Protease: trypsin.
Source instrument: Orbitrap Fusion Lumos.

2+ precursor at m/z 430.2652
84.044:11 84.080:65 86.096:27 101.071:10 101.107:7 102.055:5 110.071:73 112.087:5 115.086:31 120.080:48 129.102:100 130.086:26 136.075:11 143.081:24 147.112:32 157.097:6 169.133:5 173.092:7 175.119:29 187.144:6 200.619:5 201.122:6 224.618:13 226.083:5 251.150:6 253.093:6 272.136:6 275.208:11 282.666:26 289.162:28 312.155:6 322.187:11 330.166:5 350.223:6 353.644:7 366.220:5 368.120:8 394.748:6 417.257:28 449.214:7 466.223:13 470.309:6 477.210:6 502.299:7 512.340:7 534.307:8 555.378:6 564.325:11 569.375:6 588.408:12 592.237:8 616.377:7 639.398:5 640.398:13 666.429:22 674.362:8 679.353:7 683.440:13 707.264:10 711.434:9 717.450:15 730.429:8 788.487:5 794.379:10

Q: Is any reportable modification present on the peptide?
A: Negative.

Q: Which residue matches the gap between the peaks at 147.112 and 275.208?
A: The residue mass of lysine (K) is 128.095, which matches the gap of 128.096.

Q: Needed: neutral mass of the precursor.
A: Evaluating 2 × (m/z − 1.00728) gives 858.516 Da.

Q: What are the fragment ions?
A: 147.112 [y1 +K], 275.208 [y2 +K], 588.408 [y5 +SLI], 717.450 [y6 +E], 788.487 [y7 +A], 394.748 [y7^2], 143.081 [b2 +AA], 129.102 [y1-18], 130.086 [y1-17], 350.223 [y6-18^2], 115.086 [a2], 312.155 [internal ESL-18], 330.166 [internal ESL], 84.044 [immonium E-18], 84.080 [immonium K-17], 86.096 [immonium L/I], 101.107 [immonium K], 102.055 [immonium E]

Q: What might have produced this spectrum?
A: AAESLIKK
Chance of being right: 99%
Likely co-fragmented peptide: QDLHDDFKNR [z=3] - 175.119 [y1], 289.162 [y2], 417.257 [y3], 564.325 [y4], 679.353 [y5], 794.379 [y6]